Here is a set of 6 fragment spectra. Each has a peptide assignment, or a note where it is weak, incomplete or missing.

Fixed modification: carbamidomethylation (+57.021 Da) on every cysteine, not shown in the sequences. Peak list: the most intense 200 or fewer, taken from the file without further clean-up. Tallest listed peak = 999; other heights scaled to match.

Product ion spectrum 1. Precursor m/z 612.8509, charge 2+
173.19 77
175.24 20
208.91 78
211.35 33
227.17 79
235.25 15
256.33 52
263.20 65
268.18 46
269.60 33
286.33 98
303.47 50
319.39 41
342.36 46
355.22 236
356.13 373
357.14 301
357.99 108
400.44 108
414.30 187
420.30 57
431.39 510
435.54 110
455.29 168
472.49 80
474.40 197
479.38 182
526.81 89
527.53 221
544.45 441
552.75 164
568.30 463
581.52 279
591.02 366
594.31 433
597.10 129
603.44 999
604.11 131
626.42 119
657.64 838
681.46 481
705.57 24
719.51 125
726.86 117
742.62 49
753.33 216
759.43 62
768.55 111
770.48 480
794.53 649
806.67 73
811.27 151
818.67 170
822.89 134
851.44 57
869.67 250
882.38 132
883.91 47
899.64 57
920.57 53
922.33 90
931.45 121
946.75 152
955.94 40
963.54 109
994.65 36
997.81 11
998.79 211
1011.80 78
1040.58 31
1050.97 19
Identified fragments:
y1	175.24
y2	303.47
y3	431.39
y4	544.45
y5	657.64
y6	770.48
y7	869.67
y7²⁺	435.54
y8	998.79
b2	227.17
b3	356.13
b4	455.29
b5	568.30
b6	681.46
b7	794.53
y3-NH3	414.30
prec-H2O²⁺	603.44
Candidate: (+26.02)-EAEVLLLQQR
Estimated probability: 90%
Competing matches: -
Protein match: Periplakin (PPL, O60437)

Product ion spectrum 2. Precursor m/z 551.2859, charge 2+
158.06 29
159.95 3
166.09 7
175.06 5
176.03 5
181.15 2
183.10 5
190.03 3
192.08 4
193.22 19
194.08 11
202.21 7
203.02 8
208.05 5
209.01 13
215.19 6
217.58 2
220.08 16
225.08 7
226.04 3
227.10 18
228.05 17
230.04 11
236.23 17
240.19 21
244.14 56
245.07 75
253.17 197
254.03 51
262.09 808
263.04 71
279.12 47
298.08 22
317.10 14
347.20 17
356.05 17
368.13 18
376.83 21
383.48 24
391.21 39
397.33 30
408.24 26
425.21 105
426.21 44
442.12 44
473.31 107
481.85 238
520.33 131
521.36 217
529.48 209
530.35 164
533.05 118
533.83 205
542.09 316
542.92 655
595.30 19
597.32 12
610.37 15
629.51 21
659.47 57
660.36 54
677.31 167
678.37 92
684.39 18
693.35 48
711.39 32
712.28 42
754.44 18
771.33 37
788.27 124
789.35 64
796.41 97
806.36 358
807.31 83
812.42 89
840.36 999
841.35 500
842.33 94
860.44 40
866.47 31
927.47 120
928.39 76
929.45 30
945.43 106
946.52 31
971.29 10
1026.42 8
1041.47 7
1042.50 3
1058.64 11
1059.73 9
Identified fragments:
y2	262.09
y3	391.21
y6	677.31
y7	806.36
y8²⁺	481.85
b3	425.21
b6	711.39
b7	840.36
b8	927.47
y1-NH3	158.06
y2-H2O	244.14
y2-NH3	245.07
y7-H2O	788.27
y8-NH3	945.43
b2-NH3	279.12
b3-NH3	408.24
b6-H2O	693.35
a3	397.33
a7	812.42
prec-H2O²⁺	542.09
y6 M+1	678.37
y7 M+1	807.31
b7 M+1	841.35
b8 M+1	928.39
y8-NH3 M+1	946.52
Candidate: (+26.02)-LREQGTESR
Estimated probability: 85%
Competing matches: another sequence or form 15%
Protein match: Lamina-associated polypeptide 2, isoform alpha (TMPO, P42166)

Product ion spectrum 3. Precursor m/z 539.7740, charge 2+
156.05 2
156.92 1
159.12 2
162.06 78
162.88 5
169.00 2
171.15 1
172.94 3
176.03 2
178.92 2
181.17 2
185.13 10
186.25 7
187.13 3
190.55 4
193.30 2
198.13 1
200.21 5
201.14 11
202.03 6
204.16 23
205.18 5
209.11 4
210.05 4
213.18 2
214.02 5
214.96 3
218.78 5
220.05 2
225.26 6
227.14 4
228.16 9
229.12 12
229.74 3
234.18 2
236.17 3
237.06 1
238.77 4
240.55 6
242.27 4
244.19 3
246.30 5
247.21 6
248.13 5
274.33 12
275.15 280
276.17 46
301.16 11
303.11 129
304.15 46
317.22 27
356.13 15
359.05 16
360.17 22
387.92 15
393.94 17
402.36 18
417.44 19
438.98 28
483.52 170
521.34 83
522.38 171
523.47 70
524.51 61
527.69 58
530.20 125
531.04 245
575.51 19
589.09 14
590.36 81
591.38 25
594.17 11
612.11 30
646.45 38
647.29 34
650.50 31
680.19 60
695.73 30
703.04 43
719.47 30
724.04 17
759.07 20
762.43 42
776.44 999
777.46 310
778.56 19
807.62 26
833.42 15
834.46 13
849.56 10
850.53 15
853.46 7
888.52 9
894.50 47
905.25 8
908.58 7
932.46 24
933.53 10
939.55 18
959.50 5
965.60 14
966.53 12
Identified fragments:
y3	317.22
y6	590.36
y7	719.47
y8	776.44
b2	303.11
b3	360.17
b7	762.43
b9	932.46
a2	275.15
prec-H2O²⁺	531.04
y6 M+1	591.38
y8 M+1	777.46
b9 M+1	933.53
Candidate: (+26.02)-IYGESADAVK
Estimated probability: 65%
Competing matches: another sequence or form 35%

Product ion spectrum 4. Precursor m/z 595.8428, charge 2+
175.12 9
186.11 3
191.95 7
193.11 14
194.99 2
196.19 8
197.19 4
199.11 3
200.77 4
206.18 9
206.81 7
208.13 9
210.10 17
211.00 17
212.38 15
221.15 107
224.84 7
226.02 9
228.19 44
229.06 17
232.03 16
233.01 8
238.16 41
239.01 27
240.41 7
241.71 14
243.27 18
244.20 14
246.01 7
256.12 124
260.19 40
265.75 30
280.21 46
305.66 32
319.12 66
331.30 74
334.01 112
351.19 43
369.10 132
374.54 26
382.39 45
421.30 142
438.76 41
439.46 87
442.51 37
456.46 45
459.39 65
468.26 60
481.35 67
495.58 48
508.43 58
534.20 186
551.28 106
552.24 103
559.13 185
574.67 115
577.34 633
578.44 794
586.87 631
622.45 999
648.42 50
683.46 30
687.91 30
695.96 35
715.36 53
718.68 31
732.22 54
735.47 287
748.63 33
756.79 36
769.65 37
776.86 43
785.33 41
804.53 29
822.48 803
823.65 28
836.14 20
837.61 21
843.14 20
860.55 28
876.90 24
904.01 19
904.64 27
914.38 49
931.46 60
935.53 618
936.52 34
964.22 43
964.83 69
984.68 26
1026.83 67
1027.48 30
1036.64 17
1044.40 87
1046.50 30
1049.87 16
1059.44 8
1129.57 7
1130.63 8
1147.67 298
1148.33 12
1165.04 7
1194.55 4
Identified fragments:
y2	260.19
y3	331.30
y5	622.45
y6	735.47
y7	822.48
y8	935.53
y8²⁺	468.26
b2	256.12
b3	369.10
b7	860.55
b8	931.46
y7-H2O	804.53
b2-H2O	238.16
b3-H2O	351.19
b5-H2O	551.28
b6-NH3	715.36
b8-NH3	914.38
b9-NH3	1027.48
a2	228.19
prec-H2O²⁺	586.87
y7 M+1	823.65
y8 M+1	936.52
Candidate: (+26.02)-QTLSIYQALK
Estimated probability: 70%
Competing matches: another sequence or form 30%

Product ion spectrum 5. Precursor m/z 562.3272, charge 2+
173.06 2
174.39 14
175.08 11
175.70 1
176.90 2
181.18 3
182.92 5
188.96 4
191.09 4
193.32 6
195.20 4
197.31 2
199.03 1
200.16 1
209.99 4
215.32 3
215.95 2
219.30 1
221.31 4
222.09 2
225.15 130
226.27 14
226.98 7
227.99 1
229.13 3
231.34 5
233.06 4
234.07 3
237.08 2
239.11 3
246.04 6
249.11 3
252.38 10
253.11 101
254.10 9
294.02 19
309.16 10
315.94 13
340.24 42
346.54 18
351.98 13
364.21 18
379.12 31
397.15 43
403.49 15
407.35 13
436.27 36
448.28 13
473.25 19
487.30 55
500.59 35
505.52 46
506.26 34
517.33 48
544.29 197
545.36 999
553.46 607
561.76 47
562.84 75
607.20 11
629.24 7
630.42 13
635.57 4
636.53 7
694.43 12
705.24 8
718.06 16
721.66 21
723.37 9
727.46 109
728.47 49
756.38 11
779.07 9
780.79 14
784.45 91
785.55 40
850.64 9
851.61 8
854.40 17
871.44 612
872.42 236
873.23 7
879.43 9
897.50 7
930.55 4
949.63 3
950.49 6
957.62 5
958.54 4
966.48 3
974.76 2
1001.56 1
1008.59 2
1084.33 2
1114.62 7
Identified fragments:
y4	517.33
y6	727.46
y7	784.45
y8	871.44
y8²⁺	436.27
b2	253.11
b3	340.24
b4	397.15
b4-H2O	379.12
a2	225.15
prec-H2O²⁺	553.46
y6 M+1	728.47
y7 M+1	785.55
y8 M+1	872.42
Candidate: (+26.02)-LLSGPLDQVR
Estimated probability: 80%
Competing matches: another sequence or form 20%

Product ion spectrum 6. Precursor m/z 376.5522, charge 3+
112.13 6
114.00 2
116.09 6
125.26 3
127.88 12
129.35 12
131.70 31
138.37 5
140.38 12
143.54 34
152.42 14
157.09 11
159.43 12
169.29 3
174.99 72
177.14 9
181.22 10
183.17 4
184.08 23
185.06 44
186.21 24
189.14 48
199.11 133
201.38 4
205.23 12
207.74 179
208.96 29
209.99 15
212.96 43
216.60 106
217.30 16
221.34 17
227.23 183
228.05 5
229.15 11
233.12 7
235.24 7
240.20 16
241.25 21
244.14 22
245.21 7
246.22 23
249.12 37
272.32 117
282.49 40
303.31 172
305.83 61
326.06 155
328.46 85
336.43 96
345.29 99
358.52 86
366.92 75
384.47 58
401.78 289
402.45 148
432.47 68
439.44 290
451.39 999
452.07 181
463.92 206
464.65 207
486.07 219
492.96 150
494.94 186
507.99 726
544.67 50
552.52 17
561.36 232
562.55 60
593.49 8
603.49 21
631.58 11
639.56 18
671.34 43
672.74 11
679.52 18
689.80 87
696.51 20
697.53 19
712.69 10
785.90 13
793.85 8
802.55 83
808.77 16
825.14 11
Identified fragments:
y2	303.31
y3	432.47
y4	561.36
y5²⁺	345.29
y6	802.55
y6²⁺	401.78
y7²⁺	451.39
y8²⁺	494.94
b2	227.23
b4	439.44
b6	696.51
y4-H2O²⁺	272.32
y5-H2O²⁺	336.43
y8-H2O²⁺	486.07
y4 M+1	562.55
Candidate: (+26.02)-LSVLQEEKR
Estimated probability: 90%
Competing matches: -

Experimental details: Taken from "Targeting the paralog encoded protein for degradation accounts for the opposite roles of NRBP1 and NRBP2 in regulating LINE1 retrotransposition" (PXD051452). The material is from Homo sapiens. Enzyme used for proteolysis: trypsin. MS2 resolution: low (0.5 m/z tolerance).